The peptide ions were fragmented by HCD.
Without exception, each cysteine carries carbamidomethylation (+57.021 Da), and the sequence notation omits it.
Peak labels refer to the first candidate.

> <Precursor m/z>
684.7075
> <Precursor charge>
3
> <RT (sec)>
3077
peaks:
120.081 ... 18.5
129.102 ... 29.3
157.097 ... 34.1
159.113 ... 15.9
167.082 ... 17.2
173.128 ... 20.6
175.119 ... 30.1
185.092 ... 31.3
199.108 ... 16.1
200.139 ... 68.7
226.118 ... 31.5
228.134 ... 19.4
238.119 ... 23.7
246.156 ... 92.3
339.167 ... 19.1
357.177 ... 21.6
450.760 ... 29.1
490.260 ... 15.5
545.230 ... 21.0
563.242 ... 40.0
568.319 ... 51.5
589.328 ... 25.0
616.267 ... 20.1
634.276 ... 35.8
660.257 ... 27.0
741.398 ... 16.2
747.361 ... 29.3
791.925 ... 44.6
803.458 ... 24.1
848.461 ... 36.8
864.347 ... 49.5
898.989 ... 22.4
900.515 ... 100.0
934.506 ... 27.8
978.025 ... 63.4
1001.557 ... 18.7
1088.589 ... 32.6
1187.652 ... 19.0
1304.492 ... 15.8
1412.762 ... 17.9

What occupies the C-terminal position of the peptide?
R, that is, arginine.

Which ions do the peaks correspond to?
175.119 → y1 +R
246.156 → y2 +A
568.319 → y5 +PPQ
741.398 → y13^2+
791.925 → y14^2+ +T
848.461 → y15^2+ +I
898.989 → y16^2+ +T
934.506 → y17^2+ +A
978.025 → y18^2+ +S
185.092 → b2 +PS
357.177 → b4 +AT
167.082 → b2-H2O
238.119 → b3-H2O
339.167 → b4-H2O
157.097 → a2
228.134 → a3
226.118 → internal PQ

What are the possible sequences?
PSATITWRKEGGSLPPQAR, firm

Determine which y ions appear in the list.
y1, y2, y5, y13, y14, y15, y16, y17 and y18.

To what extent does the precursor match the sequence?
The computed m/z is 684.7044; the error is therefore +4.6 ppm.

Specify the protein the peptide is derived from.
Basement membrane-specific heparan sulfate proteoglycan core protein (HSPG2, P98160), residues 1983 to 2001.